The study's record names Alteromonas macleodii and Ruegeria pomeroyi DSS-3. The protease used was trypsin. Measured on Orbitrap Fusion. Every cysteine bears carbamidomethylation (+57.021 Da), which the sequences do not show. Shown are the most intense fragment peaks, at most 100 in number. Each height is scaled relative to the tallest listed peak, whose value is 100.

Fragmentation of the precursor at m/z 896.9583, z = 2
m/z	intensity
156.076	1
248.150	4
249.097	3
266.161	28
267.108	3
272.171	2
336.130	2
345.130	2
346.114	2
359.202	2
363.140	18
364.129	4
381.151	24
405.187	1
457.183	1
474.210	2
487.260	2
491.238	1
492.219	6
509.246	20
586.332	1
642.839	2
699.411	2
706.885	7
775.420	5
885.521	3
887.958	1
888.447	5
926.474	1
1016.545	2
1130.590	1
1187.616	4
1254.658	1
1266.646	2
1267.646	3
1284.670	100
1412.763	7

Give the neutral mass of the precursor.
Mass (neutral) 1791.902 Da, computed as (m/z − 1.00728) × 2.

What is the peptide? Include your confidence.
NEHKPGNMSVLVQSPR (0.99)

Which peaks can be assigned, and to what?
1284.67 y12; 266.16 internal HK; 381.15 b3; 509.25 b4; 363.14 b3-18; 1412.76 y13; 706.89 y13^2; 492.22 b4-17; 775.42 y14^2; 888.45 parent-17^2; 364.13 b3-17; 1187.62 y11; 249.10 internal EH-18; 1267.65 y12-17; 267.11 internal EH; 885.52 y8; 359.20 y3; 272.17 y2; 487.26 y4; 1016.55 y9; 1266.65 y12-18; 699.41 y6; 642.84 y12^2; 1130.59 y10; 586.33 y5; 491.24 b4-18; 887.96 parent-18^2

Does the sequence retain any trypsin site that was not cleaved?
The peptide contains none.

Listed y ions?
y2, y3, y4, y5, y6, y8, y9, y10, y11, y12, y13 and y14.

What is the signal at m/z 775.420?
m/z: 775.420 | Ion: y14^2 | Description: the last 14 residues (HKPGNMSVLVQSPR), charge 2+

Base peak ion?
m/z 1284.670 is assigned as y12, that is, the last 12 residues (PGNMSVLVQSPR), charge 1+.